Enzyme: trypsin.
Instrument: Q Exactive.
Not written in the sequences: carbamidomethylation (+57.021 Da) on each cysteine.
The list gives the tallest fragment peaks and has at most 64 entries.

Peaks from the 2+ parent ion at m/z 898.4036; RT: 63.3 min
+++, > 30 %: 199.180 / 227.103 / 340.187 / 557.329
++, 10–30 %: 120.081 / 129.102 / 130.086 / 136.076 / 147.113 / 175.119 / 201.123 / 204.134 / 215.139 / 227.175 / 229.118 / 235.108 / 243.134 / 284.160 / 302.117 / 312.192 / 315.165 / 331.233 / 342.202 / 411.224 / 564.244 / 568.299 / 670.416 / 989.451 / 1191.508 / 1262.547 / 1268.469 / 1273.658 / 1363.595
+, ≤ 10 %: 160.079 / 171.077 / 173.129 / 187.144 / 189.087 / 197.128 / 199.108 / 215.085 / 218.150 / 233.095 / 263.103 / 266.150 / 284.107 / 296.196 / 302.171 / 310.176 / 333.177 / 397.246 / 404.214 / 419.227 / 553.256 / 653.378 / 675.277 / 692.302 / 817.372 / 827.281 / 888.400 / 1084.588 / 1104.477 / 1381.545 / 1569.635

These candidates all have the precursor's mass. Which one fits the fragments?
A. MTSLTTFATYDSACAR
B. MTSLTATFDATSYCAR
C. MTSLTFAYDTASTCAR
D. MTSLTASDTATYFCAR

Option D, MTSLTASDTATYFCAR.

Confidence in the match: almost certain
Identified fragments:
- y1 +R, 175.119
- y4 +FCA, 553.256
- y6 +TY, 817.372
- y7 +A, 888.400
- y8 +T, 989.451
- y9 +D, 1104.477
- y10 +S, 1191.508
- y11 +A, 1262.547
- y12 +T, 1363.595
- b2 +MT, 233.095
- b2-H2O, 215.085
- b3-H2O, 302.117
- Imm-F, 120.081
- Imm-Y, 136.076